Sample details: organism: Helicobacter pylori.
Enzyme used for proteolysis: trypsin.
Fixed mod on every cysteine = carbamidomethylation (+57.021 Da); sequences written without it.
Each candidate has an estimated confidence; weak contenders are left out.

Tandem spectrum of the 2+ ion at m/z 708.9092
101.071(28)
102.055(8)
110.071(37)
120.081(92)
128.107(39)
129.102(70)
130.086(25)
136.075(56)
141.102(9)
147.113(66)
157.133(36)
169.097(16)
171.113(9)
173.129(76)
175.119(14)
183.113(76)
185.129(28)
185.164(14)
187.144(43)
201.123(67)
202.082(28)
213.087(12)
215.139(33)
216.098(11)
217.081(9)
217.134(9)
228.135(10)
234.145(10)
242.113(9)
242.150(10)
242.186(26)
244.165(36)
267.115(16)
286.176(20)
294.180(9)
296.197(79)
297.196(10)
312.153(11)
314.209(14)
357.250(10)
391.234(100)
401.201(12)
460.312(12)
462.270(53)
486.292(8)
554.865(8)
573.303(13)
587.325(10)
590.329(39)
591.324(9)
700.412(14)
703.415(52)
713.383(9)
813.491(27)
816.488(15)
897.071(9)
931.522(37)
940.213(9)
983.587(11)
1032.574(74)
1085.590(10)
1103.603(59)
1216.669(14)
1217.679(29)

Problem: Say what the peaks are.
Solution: 147.113: y1+ +K, 294.180: y2+ +F, 391.234: y3+ +P, 462.270: y4+ +A, 590.329: y5+ +Q, 703.415: y6+ +I, 816.488: y7+ +I, 931.522: y8+ +D, 1032.574: y9+ +T, 1103.603: y10+ +A, 201.123: b2+ +VT, 314.209: b3+ +L, 486.292: b5+ +AT, 129.102: y1-H2O+, 130.086: y1-NH3+, 573.303: y5-NH3+, 1085.590: y10-H2O+, 183.113: b2-H2O+, 296.197: b3-H2O+, 173.129: a2+, 141.102: internal AP-CO, 157.133: internal LA-CO, 169.097: internal AP, 185.129: internal LA, 187.144: internal TL-CO, 215.139: internal TL, 217.081: internal TD, 242.150: internal IQ, 286.176: internal TLA, 401.201: internal LATD, 101.071: immonium Q, 120.081: immonium F, 297.196: b3-H2O+ iso1, 591.324: y5+ iso1

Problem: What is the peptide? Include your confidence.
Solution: VTLATDIIQAPFK (confidence 0.99)

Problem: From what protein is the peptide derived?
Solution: DUF3971 domain-containing protein (F7218_05790, A0A7K1P0Y6, Helicobacter pylori), residues 940 to 952.

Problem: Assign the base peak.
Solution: The ion y3+ accounts for m/z 391.234: the last 3 residues (PFK), charge 1+.

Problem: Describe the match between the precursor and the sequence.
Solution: The theoretical m/z is 708.9085, which gives an error of +1.0 ppm.